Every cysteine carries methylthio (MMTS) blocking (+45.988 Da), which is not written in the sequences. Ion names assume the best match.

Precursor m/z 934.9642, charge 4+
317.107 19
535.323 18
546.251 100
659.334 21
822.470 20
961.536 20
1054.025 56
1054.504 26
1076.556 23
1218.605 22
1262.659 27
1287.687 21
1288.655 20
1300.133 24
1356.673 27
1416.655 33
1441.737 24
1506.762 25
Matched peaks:
- 317.107: b3
- 535.323: y4
- 961.536: y8
- 1054.025: y17 2+
- 1076.556: y9
- 1218.605: y20 2+
- 1262.659: y10
- 1300.133: y21 2+
- 1356.673: y22 2+
- 1441.737: y24 2+
Peptide matches:
* NDSPAIQEGLLYSELSEEEKIQ(+0.98)WDLANQPYKK (75%)
* NDSPAIQEGLLYSELSEEEKIQWDLAN(+0.98)QPYKK (5%)
* anything else (20%)
Positional isomers that this scan does not fully resolve.
Measured neutral mass: 3735.828 Da

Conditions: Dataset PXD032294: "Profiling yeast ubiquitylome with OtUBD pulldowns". Sample organism: Saccharomyces cerevisiae. Sample conditions: material: whole cell lysate, affinity pulldown eluate; medium: YPD; time: mid-exponential phase. Proteins were subjected to digestion with trypsin. Tandem mass spectra were obtained on Q Exactive.